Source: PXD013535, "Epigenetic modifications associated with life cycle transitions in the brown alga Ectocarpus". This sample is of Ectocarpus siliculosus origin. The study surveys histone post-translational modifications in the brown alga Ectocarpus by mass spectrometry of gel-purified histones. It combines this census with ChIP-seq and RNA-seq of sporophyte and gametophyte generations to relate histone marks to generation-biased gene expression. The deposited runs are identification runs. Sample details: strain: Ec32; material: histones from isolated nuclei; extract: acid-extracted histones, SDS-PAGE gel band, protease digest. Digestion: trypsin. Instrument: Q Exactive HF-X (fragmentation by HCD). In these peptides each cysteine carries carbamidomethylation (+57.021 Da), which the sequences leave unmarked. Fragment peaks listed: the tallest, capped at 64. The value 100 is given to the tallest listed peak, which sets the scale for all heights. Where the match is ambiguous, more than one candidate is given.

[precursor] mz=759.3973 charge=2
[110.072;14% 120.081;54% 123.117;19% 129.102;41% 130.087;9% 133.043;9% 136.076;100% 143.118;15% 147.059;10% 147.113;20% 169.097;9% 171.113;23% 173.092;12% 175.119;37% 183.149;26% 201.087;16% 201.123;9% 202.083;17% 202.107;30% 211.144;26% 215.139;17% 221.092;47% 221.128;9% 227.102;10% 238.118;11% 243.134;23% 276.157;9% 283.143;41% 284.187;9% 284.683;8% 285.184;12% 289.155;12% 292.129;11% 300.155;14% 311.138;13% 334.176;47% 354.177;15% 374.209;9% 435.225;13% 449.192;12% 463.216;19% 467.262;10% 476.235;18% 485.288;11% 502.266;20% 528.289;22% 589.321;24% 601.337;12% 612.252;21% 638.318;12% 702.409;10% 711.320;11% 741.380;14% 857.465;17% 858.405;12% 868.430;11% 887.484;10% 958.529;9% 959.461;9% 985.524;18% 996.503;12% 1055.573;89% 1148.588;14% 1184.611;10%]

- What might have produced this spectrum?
  YGLEPANAILAEEK [99%]

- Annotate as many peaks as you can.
  * 129.102 = y1-H2O
* 130.087 = y1-NH3
* 136.076 = Imm-Y
* 147.113 = y1
* 221.092 = b2
* 276.157 = y2
* 300.155 = int(GLE)
* 334.176 = b3
* 354.177 = int(PANA)
* 435.225 = a4
* 463.216 = b4
* 467.262 = int(PANAI)
* 476.235 = y4
* 528.289 = y10^2
* 589.321 = y5
* 702.409 = y6
* 887.484 = y8
* 958.529 = y9
* 1055.573 = y10
* 1184.611 = y11

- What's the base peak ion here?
  mz=136.076; ion=Imm-Y; description=the immonium ion of tyrosine

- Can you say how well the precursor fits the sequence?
  The calculated m/z comes out at 759.3959, for an error of +1.8 ppm.